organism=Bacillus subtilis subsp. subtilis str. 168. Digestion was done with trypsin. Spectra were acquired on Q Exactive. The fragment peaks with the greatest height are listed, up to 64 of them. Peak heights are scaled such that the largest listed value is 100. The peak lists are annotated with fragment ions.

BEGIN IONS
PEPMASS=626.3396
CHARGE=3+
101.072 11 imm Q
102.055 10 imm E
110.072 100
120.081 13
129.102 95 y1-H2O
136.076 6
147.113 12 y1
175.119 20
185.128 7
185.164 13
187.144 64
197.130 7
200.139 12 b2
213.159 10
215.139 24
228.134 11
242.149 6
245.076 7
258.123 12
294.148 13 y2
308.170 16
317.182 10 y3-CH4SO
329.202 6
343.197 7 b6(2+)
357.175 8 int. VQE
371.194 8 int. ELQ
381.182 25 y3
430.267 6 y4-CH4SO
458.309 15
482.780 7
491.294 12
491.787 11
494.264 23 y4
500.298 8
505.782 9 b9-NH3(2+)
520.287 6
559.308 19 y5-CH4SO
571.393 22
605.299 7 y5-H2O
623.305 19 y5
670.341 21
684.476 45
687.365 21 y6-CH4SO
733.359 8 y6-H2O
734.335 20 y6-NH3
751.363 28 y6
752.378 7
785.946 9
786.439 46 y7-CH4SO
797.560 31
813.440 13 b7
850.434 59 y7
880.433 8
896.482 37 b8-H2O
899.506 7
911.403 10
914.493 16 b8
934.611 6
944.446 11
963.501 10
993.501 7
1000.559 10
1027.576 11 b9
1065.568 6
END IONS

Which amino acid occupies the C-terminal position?
The residue is lysine (K).

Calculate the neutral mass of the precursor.
1875.997 Da, calculated as (m/z − 1.00728) × 3.

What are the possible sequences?
  AKKDELQTIVQELSM[+15.9949]K: 0.99

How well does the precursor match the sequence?
From the calculated m/z, 626.3398, an error of -0.3 ppm follows.